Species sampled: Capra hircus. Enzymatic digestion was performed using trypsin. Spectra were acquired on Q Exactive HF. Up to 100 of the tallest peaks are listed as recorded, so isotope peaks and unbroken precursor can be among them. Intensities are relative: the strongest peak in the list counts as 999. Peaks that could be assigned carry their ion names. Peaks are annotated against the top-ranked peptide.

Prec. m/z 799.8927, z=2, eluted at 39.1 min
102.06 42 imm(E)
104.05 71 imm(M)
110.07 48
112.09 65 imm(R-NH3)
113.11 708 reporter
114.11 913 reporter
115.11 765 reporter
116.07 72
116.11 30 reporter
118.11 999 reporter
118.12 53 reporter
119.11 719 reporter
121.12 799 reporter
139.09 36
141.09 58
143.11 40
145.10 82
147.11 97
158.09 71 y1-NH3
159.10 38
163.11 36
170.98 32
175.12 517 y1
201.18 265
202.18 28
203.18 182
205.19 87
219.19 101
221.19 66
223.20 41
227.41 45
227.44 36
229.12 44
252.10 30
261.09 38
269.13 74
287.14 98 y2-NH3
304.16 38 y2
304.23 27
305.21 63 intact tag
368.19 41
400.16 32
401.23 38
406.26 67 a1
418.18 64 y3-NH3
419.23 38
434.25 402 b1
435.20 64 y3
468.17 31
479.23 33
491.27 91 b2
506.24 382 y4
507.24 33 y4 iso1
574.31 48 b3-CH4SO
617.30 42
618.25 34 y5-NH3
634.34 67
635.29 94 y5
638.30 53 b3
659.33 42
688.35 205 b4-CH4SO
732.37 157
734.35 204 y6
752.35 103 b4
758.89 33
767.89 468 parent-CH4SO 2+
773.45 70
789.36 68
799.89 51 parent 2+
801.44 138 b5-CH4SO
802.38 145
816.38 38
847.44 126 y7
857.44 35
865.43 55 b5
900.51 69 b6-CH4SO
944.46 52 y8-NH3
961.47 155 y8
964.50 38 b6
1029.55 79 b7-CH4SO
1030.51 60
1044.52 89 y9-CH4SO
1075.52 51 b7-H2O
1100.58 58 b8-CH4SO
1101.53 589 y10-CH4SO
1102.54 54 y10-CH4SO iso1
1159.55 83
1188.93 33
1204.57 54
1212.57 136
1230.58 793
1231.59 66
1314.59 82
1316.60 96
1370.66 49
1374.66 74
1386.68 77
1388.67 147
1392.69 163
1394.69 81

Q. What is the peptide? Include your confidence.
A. [iTRAQ8plex]-EGM[Oxidation]NIVEAMER (prob. 0.99)

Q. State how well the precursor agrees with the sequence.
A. The calculated m/z is 799.8946, so the error is -2.4 ppm.

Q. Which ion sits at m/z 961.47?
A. Assignment for m/z 961.47: y8, i.e. the last 8 residues (NIVEAMER), charge 1+.

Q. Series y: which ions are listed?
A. y1, y2, y3, y4, y5, y6, y7 and y8.

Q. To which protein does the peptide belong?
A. Peptidyl-prolyl cis-trans isomerase (PPIA, A0A452FNS1), residues 134 to 144 (other genes whose proteins hold it: 2).